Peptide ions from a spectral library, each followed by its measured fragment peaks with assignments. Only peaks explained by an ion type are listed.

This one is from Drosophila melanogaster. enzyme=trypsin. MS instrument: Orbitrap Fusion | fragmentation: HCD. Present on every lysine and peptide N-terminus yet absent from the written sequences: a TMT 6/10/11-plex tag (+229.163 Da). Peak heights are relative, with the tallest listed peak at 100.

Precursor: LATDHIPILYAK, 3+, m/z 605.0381
* 136.076 = 1 (immonium Y)
* 183.149 = 26 (int(IP-28))
* 211.144 = 19 (int(IP))
* 230.170 = 10 (whole tag)
* 315.259 = 2 (a_1)
* 324.228 = 8 (int(IPI))
* 343.254 = 5 (b_1)
* 375.211 = 1 (b_5-18^2)
* 376.276 = 18 (y_1)
* 384.216 = 31 (b_5^2)
* 414.291 = 5 (b_2)
* 440.758 = 4 (b_6^2)
* 447.313 = 27 (y_2)
* 467.303 = 1 (y_6^2)
* 487.291 = 1 (int(PILY))
* 489.285 = 2 (b_7^2)
* 515.339 = 5 (b_3)
* 610.376 = 38 (y_3)
* 612.356 = 2 (b_4-18)
* 630.366 = 100 (b_4)
* 723.461 = 38 (y_4)
* 739.430 = 12 (a_5)
* 749.415 = 2 (b_5-18)
* 767.425 = 45 (b_5)
* 836.545 = 7 (y_5)
* 852.515 = 5 (a_6)
* 880.510 = 7 (b_6)
* 933.598 = 30 (y_6)
How sure: very strong, 99%

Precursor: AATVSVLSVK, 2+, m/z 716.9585
* 230.170 = 100 (whole tag)
* 273.212 = 13 (a_1)
* 301.207 = 19 (b_1)
* 344.249 = 6 (a_2)
* 372.244 = 20 (b_2)
* 376.275 = 54 (y_1)
* 473.291 = 18 (b_3)
* 475.344 = 7 (y_2)
* 544.366 = 4 (y_3-18)
* 558.344 = 39 (y_9-17^2)
* 562.376 = 15 (y_3)
* 572.360 = 11 (b_4)
* 641.382 = 4 (b_5-18)
* 659.392 = 14 (b_5)
* 675.460 = 13 (y_4)
* 740.449 = 7 (b_6-18)
* 758.460 = 13 (b_6)
* 774.527 = 5 (y_5)
* 861.560 = 12 (y_6)
* 871.544 = 12 (b_7)
* 958.577 = 8 (b_8)
* 960.628 = 5 (y_7)
* 1039.635 = 5 (b_9-18)
* 1061.676 = 5 (y_8)
* 1132.712 = 5 (y_9)
How sure: very strong, 99%

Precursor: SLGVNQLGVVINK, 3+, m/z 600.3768
* 157.097 = 3 (int(GV))
* 185.165 = 9 (int(VI-28))
* 213.160 = 3 (int(VI))
* 214.119 = 3 (int(VN))
* 230.170 = 34 (whole tag)
* 243.109 = 14 (int(NQ))
* 256.165 = 4 (int(GVV))
* 270.181 = 2 (int(LGV))
* 293.692 = 10 (y_3-17^2)
* 299.171 = 2 (int(QLG))
* 317.202 = 6 (b_1)
* 376.275 = 35 (y_1)
* 402.291 = 2 (a_2)
* 430.286 = 11 (b_2)
* 473.292 = 10 (y_2-17)
* 487.308 = 73 (b_3)
* 490.318 = 100 (y_2)
* 558.381 = 14 (a_4)
* 586.376 = 86 (b_4)
* 603.403 = 99 (y_3)
* 672.424 = 4 (a_5)
* 685.444 = 3 (y_4-17)
* 700.419 = 47 (b_5)
* 702.471 = 58 (y_4)
* 800.483 = 12 (a_6)
* 801.540 = 8 (y_5)
* 811.451 = 5 (b_6-17)
* 828.478 = 85 (b_6)
* 841.534 = 2 (y_6-17)
* 858.561 = 35 (y_6)
* 913.568 = 3 (a_7)
* 941.562 = 11 (b_7)
* 971.645 = 4 (y_7)
* 981.557 = 7 (b_8-17)
* 998.583 = 49 (b_8)
* 1069.657 = 4 (a_9)
* 1097.651 = 10 (b_9)
How sure: very strong, 99%

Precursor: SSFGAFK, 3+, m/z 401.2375
* 120.081 = 94 (immonium F)
* 230.171 = 31 (whole tag)
* 262.176 = 3 (y_2^2)
* 289.208 = 6 (a_1)
* 317.203 = 20 (b_1)
* 359.250 = 3 (y_1-17)
* 376.242 = 20 (a_2)
* 376.276 = 100 (y_1)
* 386.224 = 10 (b_2-18)
* 404.235 = 55 (b_2)
* 523.310 = 23 (a_3)
* 523.345 = 41 (y_2)
* 533.294 = 4 (b_3-18)
* 551.304 = 28 (b_3)
* 580.331 = 8 (a_4)
* 590.315 = 2 (b_4-18)
* 594.383 = 4 (y_3)
* 608.326 = 58 (b_4)
* 651.368 = 13 (a_5)
* 651.404 = 3 (y_4)
* 679.363 = 6 (b_5)
How sure: very strong, 99%

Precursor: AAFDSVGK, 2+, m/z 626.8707
* 230.170 = 100 (whole tag)
* 273.212 = 24 (a_1)
* 301.207 = 41 (b_1)
* 344.249 = 12 (a_2)
* 372.244 = 35 (b_2)
* 376.276 = 22 (y_1)
* 433.297 = 42 (y_2)
* 491.318 = 8 (a_3)
* 519.313 = 15 (b_3)
* 532.366 = 12 (y_3)
* 617.865 = 6 (prec-18^2)
* 619.398 = 60 (y_4)
* 634.340 = 72 (b_4)
* 693.377 = 4 (a_5)
* 721.372 = 27 (b_5)
* 734.425 = 21 (y_5)
* 792.446 = 10 (a_6)
* 820.441 = 16 (b_6)
* 877.462 = 8 (b_7)
* 881.494 = 20 (y_6)
* 952.531 = 24 (y_7)
How sure: very strong, 99%

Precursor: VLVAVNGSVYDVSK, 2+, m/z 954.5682
* 185.165 = 2 (int(LV-28))
* 213.159 = 4 (int(LV))
* 230.170 = 100 (whole tag)
* 284.196 = 3 (int(LVA))
* 301.243 = 43 (a_1)
* 329.238 = 78 (b_1)
* 376.275 = 28 (y_1)
* 378.165 = 2 (int(VYD))
* 414.327 = 11 (a_2)
* 442.322 = 87 (b_2)
* 463.307 = 39 (y_2)
* 513.395 = 11 (a_3)
* 541.390 = 70 (b_3)
* 562.375 = 50 (y_3)
* 584.433 = 5 (a_4)
* 612.427 = 68 (b_4)
* 677.402 = 17 (y_4)
* 683.501 = 5 (a_5)
* 711.496 = 25 (b_5)
* 825.539 = 10 (b_6)
* 840.465 = 22 (y_5)
* 882.560 = 5 (b_7)
* 939.534 = 7 (y_6)
* 941.598 = 3 (a_8)
* 946.055 = 3 (prec-17^2)
* 946.554 = 4 (prec-17^2 isotope)
* 951.581 = 3 (b_8-18)
* 969.592 = 9 (b_8)
* 1026.565 = 5 (y_7)
* 1050.651 = 2 (b_9-18)
* 1068.659 = 3 (b_9)
* 1083.587 = 11 (y_8)
* 1180.605 = 3 (y_9-17)
* 1197.629 = 16 (y_9)
* 1296.698 = 7 (y_10)
* 1297.701 = 7 (y_10 isotope)
* 1346.749 = 6 (b_11)
* 1347.752 = 7 (b_11 isotope)
* 1367.735 = 9 (y_11)
* 1368.738 = 11 (y_11 isotope)
* 1466.804 = 4 (y_12)
* 1467.805 = 6 (y_12 isotope)
* 1579.887 = 4 (y_13)
* 1580.889 = 5 (y_13 isotope)
How sure: very strong, 99%